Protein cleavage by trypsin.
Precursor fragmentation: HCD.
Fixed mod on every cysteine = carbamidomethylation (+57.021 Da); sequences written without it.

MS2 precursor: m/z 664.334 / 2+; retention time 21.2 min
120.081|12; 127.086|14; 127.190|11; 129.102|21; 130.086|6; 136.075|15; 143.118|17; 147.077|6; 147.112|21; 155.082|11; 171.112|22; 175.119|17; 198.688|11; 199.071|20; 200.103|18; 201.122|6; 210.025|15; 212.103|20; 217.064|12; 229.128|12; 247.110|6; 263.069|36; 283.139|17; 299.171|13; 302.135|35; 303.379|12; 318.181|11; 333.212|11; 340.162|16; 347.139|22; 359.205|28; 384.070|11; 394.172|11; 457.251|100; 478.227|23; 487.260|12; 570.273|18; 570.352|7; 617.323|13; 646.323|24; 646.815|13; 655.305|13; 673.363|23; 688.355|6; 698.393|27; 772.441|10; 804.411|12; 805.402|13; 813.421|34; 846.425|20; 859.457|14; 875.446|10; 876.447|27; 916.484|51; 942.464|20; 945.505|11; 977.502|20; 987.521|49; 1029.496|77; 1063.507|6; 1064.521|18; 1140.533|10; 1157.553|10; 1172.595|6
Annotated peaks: 175.119 y1+, 457.251 y4+, 698.393 y6+, 813.421 y7+, 942.464 y8+, 1029.496 y9+, 1157.553 y10+, 171.112 b2+, 299.171 b3+, 229.128 y2-NH3+, 1140.533 y10-NH3+, 570.273 y10-H2O++, 143.118 a2+, 283.139 PNA internal
Candidates:
1. VAQSEDQLPNAR - 99%
Mods: none
Theoretical neutral mass: 1326.6528 Da
Share of listed intensity explained: 32%
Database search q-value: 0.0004